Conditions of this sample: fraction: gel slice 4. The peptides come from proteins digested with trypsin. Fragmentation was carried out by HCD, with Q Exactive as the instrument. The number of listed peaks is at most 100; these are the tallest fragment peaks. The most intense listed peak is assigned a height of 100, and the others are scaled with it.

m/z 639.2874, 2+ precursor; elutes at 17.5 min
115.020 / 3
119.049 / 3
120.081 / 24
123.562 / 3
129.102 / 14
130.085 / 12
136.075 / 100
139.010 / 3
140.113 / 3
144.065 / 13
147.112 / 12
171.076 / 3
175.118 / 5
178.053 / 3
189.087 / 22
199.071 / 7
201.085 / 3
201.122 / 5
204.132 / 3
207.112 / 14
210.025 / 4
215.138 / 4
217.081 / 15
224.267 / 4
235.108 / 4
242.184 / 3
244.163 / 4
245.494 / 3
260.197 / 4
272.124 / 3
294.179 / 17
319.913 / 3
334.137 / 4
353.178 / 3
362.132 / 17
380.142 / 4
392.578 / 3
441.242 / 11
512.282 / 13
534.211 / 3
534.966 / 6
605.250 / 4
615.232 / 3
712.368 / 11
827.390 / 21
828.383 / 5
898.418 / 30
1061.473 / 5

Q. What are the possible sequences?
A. {"DTYADAEAFFK": 0.99}

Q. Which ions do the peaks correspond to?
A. 136.075 = Imm-Y, 898.418 = y(8), 120.081 = Imm-F, 189.087 = a(2), 827.390 = y(7), 362.132 = b(3)-18, 294.179 = y(2), 217.081 = b(2), 129.102 = y(1)-18, 207.112 = internal YA-28, 512.282 = y(4), 147.112 = y(1), 130.085 = y(1)-17, 712.368 = y(6), 441.242 = y(3), 199.071 = b(2)-18, 1061.473 = y(9), 235.108 = internal YA, 380.142 = b(3), 201.085 = internal AE, 272.124 = internal AEA

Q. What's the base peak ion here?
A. For m/z 136.075, the assignment is Imm-Y: the immonium ion of tyrosine.

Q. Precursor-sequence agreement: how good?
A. The m/z calculates to 639.2879, so the error is -0.7 ppm.

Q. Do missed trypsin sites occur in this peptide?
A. None were missed.

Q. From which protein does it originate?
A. TPR repeat-containing protein DDB_G0287407 (DDB_G0287407, Q54KD0, Dictyostelium discoideum), residues 1292 to 1302.